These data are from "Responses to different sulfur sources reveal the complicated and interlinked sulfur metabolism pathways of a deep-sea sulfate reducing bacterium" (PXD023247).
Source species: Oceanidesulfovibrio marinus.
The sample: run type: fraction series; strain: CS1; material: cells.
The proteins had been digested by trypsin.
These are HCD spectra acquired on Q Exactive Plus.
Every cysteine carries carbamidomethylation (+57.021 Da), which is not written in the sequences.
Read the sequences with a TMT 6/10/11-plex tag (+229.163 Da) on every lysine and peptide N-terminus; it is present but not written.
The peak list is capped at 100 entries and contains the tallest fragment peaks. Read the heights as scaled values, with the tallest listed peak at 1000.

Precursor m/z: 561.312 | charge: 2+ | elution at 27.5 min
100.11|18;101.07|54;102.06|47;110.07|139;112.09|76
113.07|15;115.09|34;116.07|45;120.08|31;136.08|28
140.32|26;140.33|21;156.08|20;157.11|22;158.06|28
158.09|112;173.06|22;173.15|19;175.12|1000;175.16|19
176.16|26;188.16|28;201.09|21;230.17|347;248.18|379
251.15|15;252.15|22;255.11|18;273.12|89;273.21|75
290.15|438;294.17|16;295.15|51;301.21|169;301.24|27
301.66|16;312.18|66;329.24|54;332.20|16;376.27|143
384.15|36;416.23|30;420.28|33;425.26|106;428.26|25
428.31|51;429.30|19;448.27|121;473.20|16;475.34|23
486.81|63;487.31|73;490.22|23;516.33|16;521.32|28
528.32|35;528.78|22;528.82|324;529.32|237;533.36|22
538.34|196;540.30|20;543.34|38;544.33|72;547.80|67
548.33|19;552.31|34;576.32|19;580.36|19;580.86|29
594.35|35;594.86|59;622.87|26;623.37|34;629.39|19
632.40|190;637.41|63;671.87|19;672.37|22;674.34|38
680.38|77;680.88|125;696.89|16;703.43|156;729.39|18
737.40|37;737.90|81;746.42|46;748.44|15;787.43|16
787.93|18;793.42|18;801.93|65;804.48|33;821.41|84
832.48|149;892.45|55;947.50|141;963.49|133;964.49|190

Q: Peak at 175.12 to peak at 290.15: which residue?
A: The separation is 115.03, consistent with aspartate (D) at residue mass 115.03.

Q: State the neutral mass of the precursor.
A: The expression (m/z − 1.00728) × 2 evaluates to 1120.609 Da.

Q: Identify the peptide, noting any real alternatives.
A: AFLAAEDR
Probability correct: 98%

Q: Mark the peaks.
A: 102.06 is imm E | 112.09 is imm R-NH3 | 120.08 is imm F | 157.11 is y1-H2O | 158.09 is y1-NH3 | 175.12 is y1 | 230.17 is whole tag | 273.12 is y2-NH3 | 273.21 is a1 | 290.15 is y2 | 301.21 is b1 | 332.20 is int. FLA | 420.28 is a2 | 448.27 is b2 | 473.20 is y4-NH3 | 490.22 is y4 | 533.36 is a3 | 552.31 is prec-H2O(2+) | 632.40 is b4 | 674.34 is y6 | 703.43 is b5 | 804.48 is a6 | 821.41 is y7 | 832.48 is b6 | 947.50 is b7

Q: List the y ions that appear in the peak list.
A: y1, y2, y4, y6 and y7.